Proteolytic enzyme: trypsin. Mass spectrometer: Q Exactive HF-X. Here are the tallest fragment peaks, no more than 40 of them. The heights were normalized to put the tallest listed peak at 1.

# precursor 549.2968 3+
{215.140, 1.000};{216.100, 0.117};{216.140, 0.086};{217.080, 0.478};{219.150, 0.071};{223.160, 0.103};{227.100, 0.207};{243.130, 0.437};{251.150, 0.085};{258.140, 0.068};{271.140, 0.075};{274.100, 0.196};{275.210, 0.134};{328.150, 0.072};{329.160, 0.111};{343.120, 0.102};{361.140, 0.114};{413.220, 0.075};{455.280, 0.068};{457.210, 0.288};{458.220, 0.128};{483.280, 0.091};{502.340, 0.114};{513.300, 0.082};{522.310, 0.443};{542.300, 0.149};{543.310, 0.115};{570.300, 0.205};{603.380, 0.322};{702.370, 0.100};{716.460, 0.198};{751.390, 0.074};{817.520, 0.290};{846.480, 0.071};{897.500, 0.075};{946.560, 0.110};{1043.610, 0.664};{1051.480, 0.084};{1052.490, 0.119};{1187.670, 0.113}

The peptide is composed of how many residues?
Its length is 15 residues.

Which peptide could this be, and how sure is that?
LESEGSPETLTNLKK
Posterior probability: 0.90
Next best: none found

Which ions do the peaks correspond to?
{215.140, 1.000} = a2;{216.100, 0.117} = int TN;{216.140, 0.086} = ?;{217.080, 0.478} = ?;{219.150, 0.071} = ?;{223.160, 0.103} = ?;{227.100, 0.207} = ?;{243.130, 0.437} = b2;{251.150, 0.085} = ?;{258.140, 0.068} = ?;{271.140, 0.075} = ?;{274.100, 0.196} = ?;{275.210, 0.134} = y2;{328.150, 0.072} = int PET;{329.160, 0.111} = ?;{343.120, 0.102} = ?;{361.140, 0.114} = ?;{413.220, 0.075} = ?;{455.280, 0.068} = ?;{457.210, 0.288} = ?;{458.220, 0.128} = ?;{483.280, 0.091} = ?;{502.340, 0.114} = y4;{513.300, 0.082} = y9-18^2+;{522.310, 0.443} = y9^2+;{542.300, 0.149} = ?;{543.310, 0.115} = ?;{570.300, 0.205} = ?;{603.380, 0.322} = y5;{702.370, 0.100} = y13^2+;{716.460, 0.198} = y6;{751.390, 0.074} = ?;{817.520, 0.290} = y7;{846.480, 0.071} = ?;{897.500, 0.075} = ?;{946.560, 0.110} = y8;{1043.610, 0.664} = y9;{1051.480, 0.084} = ?;{1052.490, 0.119} = ?;{1187.670, 0.113} = y11

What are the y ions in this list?
y2, y4, y5, y6, y7, y8, y9, y11 and y13.

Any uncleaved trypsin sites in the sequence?
Uncut after K14; total 1.

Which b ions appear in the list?
b2.